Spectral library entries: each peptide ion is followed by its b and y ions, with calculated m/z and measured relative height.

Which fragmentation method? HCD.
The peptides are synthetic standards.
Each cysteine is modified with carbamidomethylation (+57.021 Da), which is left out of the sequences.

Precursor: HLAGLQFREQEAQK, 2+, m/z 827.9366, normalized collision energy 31
#1 251.150|999 b(2)
#2 1404.723|777 y(12)
#3 754.884|443 b(13)++
#4 759.407|299 y(13)++
#5 1333.686|248 y(11)
#6 702.865|225 y(12)++
#7 690.855|184 b(12)++
#8 346.208|151 y(3)
#9 322.187|127 b(3)
#10 655.336|118 b(11)++
#11 1380.702|105 b(12)
#12 1309.665|105 b(11)
#13 1163.580|98 y(9)
#14 1035.522|98 y(8)
#15 1517.807|88 y(13)
#16 492.293|88 b(5)
#17 147.113|68 y(1)
#18 275.171|41 y(2)
#19 667.347|33 y(11)++
#20 379.209|33 b(4)
#21 1052.564|28 b(9)
#22 475.251|23 y(4)
#23 732.352|21 y(6)

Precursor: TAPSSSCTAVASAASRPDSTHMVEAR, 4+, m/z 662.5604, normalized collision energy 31
#1 843.405|999 y(16)++
#2 843.414|999 y(7)
#3 807.886|588 y(15)++
#4 892.939|440 y(17)++
#5 928.458|324 y(18)++
#6 764.370|317 y(14)++
#7 978.981|293 y(19)++
#8 825.717|235 y(24)+++
#9 173.092|234 b(2)
#10 605.308|195 y(5)
#11 246.156|193 y(2)
#12 728.852|175 y(13)++
#13 691.272|173 b(7)
#14 474.267|134 y(4)
#15 1058.997|115 y(20)++
#16 562.606|110 y(16)+++
#17 371.687|88 y(6)++
#18 930.446|88 y(8)
#19 1189.545|87 y(23)++
#20 538.927|82 y(15)+++
#21 1146.029|81 y(22)++
#22 595.628|73 y(17)+++
#23 1102.513|61 y(21)++
#24 693.333|59 y(12)++
#25 793.366|53 y(23)+++
#26 706.334|53 y(20)+++
#27 175.119|47 y(1)
#28 465.727|43 y(8)++
#29 375.199|39 y(3)
#30 1142.526|25 y(10)
#31 652.990|24 y(19)+++
#32 735.344|21 y(21)+++
#33 742.366|20 y(6)
#34 649.817|19 y(11)++
#35 619.307|19 y(18)+++

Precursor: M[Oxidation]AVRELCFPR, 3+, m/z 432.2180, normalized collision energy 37
#1 272.172|999 y(2)
#2 175.119|753 y(1)
#3 419.240|665 y(3)
#4 538.787|560 y(8)++
#5 574.306|524 y(9)++
#6 821.397|360 y(6)
#7 692.355|354 y(5)
#8 489.253|314 y(7)++
#9 603.292|66 b(5)
#10 219.080|58 b(2)
#11 136.589|43 y(2)++
#12 210.124|32 y(3)++
#13 716.376|28 b(6)
#14 318.148|25 b(3)
#15 474.249|19 b(4)

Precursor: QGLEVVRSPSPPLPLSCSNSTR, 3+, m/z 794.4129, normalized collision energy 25
#1 664.835|999 y(12)++
#2 511.240|892 y(9)++
#3 477.242|869 y(4)
#4 1021.473|737 y(9)
#5 680.883|251 b(13)++
#6 1053.569|246 b(10)
#7 624.341|228 b(12)++
#8 1098.576|227 y(20)++
#9 1042.034|206 y(19)++
#10 811.336|203 y(7)
#11 977.512|192 y(18)++
#12 927.978|166 y(17)++
#13 299.171|165 b(3)
#14 1360.758|153 b(13)
#15 1231.610|125 y(11)
#16 186.087|113 b(2)
#17 575.814|108 b(11)++
#18 756.877|100 y(14)++
#19 878.444|95 y(16)++
#20 175.119|90 y(1)
#21 1134.557|83 y(10)
#22 527.282|82 b(5)
#23 527.288|82 b(10)++
#24 924.420|72 y(8)
#25 724.304|69 y(6)
#26 428.214|62 b(4)
#27 1127.086|57 y(21)++

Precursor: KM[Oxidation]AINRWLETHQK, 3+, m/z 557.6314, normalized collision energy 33
#1 698.378|999 y(11)++
#2 771.896|621 y(12)++
#3 147.113|550 y(1)
#4 275.171|502 y(2)
#5 513.278|261 y(4)
#6 662.860|207 y(10)++
#7 412.230|203 y(3)
#8 630.332|160 b(10)++
#9 762.891|155 b(12)++
#10 579.808|148 b(9)++
#11 642.321|136 y(5)
#12 606.318|112 y(9)++
#13 755.405|100 y(6)
#14 365.705|95 b(6)++
#15 276.138|92 b(2)
#16 549.296|76 y(8)++
#17 941.484|67 y(7)
#18 1259.656|41 b(10)
#19 378.206|24 y(6)++
#20 730.403|24 b(6)
#21 574.302|23 b(5)
#22 1158.609|22 b(9)
#23 458.745|21 b(7)++
#24 347.175|19 b(3)

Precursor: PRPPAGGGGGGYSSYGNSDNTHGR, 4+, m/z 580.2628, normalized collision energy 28
#1 647.774|999 y(12)++
#2 604.258|515 y(11)++
#3 560.742|398 y(10)++
#4 479.210|354 y(9)++
#5 431.220|323 b(11)++
#6 254.161|268 b(2)
#7 512.752|257 b(12)++
#8 786.327|237 y(15)++
#9 402.709|225 b(10)++
#10 729.306|198 y(13)++
#11 861.433|198 b(11)
#12 688.963|195 y(22)+++
#13 374.198|180 b(9)++
#14 757.816|175 y(14)++
#15 556.268|164 b(13)++
#16 633.347|163 b(7)
#17 317.177|160 b(7)++
#18 957.413|147 y(9)
#19 345.688|146 b(8)++
#20 519.304|139 b(5)
#21 690.368|135 b(8)
#22 599.784|134 b(14)++
#23 747.390|127 b(9)
#24 900.370|111 y(19)++
#25 900.392|111 y(8)
#26 369.199|100 y(3)
#27 232.140|99 y(2)
#28 804.411|98 b(10)
#29 450.700|93 y(8)++
#30 843.349|89 y(17)++
#31 699.317|84 y(6)
#32 584.290|81 y(5)
#33 260.156|75 b(5)++
#34 681.315|74 b(15)++
#35 393.678|66 y(7)++
#36 814.838|61 y(16)++
#37 288.666|53 b(6)++
#38 470.247|49 y(4)
#39 600.582|45 y(19)+++
#40 1120.477|44 y(10)
#41 292.649|42 y(5)++
#42 562.568|42 y(17)+++
#43 766.847|41 b(17)++
#44 524.554|41 y(15)+++
#45 486.540|40 y(13)+++
#46 543.561|33 y(16)+++
#47 351.214|27 b(3)
#48 185.103|27 y(3)++

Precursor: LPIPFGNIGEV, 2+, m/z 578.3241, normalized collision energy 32
#1 739.414|999 b(7)
#2 118.086|662 y(1)
#3 211.144|425 b(2)
#4 909.519|285 b(9)
#5 852.498|270 b(8)
#6 1038.562|265 b(10)
#7 832.420|252 y(8)